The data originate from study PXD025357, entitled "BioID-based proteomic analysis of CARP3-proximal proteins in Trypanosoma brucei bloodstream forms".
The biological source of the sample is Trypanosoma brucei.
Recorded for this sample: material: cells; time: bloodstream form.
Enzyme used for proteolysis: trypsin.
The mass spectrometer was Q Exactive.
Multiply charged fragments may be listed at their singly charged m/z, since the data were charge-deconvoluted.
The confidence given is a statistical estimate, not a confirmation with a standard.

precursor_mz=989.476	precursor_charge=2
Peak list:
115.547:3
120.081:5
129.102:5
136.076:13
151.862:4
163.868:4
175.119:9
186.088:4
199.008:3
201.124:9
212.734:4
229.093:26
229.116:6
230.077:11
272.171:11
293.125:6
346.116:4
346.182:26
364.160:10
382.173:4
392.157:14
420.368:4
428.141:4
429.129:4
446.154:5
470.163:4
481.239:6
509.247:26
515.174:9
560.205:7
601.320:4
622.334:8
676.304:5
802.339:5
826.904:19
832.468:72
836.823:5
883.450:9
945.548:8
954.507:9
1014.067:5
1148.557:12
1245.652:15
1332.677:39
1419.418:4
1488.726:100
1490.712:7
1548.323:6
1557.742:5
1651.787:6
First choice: DNDTSLSGENLPLLYGNR
Match probability: 0.99
PTMs: none; Theoretical neutral mass: 1976.9439 Da; Intensity explained: 44%; Bonds covered: 10 of 17; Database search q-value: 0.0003; Order taken from the database: D1-N2, D3-T4, S5-L6, G8-N10, P12-L13, G16-N17
Ion assignments: 136.076 -> immonium Y, 175.119 -> y1, 201.124 -> int(SL), 230.077 -> b2, 346.182 -> y3, 428.141 -> b4-H2O, 429.129 -> b4-NH3, 446.154 -> b4, 509.247 -> y4, 515.174 -> b5-H2O, 622.334 -> y5, 832.468 -> y7, 945.548 -> y8, 1245.652 -> y11, 1332.677 -> y12